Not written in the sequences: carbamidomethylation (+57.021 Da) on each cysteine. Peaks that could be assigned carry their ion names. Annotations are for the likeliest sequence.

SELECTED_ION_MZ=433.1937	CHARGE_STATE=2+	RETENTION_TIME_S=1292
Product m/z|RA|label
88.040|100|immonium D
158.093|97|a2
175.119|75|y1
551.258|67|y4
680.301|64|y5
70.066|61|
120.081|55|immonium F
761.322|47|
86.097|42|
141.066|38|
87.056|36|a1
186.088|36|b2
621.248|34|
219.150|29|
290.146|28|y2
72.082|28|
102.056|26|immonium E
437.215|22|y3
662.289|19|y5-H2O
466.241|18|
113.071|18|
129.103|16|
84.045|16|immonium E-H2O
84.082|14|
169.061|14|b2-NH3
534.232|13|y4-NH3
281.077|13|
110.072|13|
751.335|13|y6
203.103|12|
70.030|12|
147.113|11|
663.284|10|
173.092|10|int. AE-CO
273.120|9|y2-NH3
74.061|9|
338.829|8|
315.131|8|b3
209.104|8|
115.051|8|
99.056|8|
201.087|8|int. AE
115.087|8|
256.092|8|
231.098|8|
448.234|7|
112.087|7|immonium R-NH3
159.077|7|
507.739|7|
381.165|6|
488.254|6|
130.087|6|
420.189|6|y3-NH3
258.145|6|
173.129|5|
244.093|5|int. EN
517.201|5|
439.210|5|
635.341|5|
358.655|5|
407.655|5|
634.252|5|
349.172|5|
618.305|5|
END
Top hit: NAENFDR (confidence 0.99)
Modifications: none
Error: +0.3 ppm
Intensity explained: 56%
Bonds covered: 6 of 6
Source protein: Isoform Beta-II of Protein kinase C beta type (Prkcb, P68404-2)
Species: Mus musculus
Measured neutral mass: 864.373 Da
Residues whose order the peaks leave open: none

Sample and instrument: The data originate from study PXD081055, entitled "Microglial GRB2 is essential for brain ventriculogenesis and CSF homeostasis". organism=Mus musculus. The study asks how loss of the adaptor protein GRB2 in microglia affects brain development and cerebrospinal fluid homeostasis. Whole brains from control (Grb2 fl/fl) mice and hydrocephalic mice with microglia-specific Grb2 deletion (Cx3cr1-Cre Grb2 fl/fl) were compared by label-free proteomics. Sample conditions: material: whole brain; genotype: wild type (Grb2 fl/fl control). The proteins underwent trypsin digestion. Fragment spectra were generated by HCD and measured on Q Exactive Plus.